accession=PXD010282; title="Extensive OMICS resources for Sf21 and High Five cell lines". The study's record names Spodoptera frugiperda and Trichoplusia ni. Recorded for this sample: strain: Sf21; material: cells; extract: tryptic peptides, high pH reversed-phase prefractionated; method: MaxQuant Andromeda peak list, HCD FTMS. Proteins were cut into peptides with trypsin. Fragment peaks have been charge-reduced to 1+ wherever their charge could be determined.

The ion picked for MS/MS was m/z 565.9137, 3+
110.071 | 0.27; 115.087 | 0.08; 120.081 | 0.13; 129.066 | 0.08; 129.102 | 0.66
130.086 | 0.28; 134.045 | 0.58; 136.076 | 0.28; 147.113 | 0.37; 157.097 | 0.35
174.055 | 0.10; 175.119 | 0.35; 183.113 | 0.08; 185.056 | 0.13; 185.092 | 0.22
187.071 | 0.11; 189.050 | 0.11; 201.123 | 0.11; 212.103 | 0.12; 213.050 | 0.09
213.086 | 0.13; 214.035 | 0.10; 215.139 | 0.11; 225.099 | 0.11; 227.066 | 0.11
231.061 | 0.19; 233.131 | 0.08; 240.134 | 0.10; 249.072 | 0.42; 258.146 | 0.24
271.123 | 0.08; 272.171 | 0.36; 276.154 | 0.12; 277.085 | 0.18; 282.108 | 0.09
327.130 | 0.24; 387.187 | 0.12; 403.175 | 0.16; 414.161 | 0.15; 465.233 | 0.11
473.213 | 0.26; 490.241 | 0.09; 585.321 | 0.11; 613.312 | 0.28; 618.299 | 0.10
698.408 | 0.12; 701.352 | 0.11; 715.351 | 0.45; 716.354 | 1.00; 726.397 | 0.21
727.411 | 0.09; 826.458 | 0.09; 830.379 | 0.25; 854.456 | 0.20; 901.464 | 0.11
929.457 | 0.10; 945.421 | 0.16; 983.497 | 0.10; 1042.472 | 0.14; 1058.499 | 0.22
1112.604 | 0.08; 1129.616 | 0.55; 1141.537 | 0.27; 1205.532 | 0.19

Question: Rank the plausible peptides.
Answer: KKEEGEEVEM(ox)IEDD [99%]

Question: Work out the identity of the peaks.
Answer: b2++ (129.10), y1 (134.05), y2 (249.07), b10-CH4SO (1141.54), b4++ (258.15), b9 (1058.50), y2-H2O (231.06), b10 (1205.53), internal-KEE (387.19), a8 (901.46), b8++ (465.23), b6 (701.35), b8 (929.46)

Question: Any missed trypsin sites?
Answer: 2, C-terminal to K1 and K2.

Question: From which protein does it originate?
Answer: DNA polymerase epsilon subunit 3 (LOC118276818, A0A2H1VXU8, Spodoptera frugiperda), residues 106 to 119.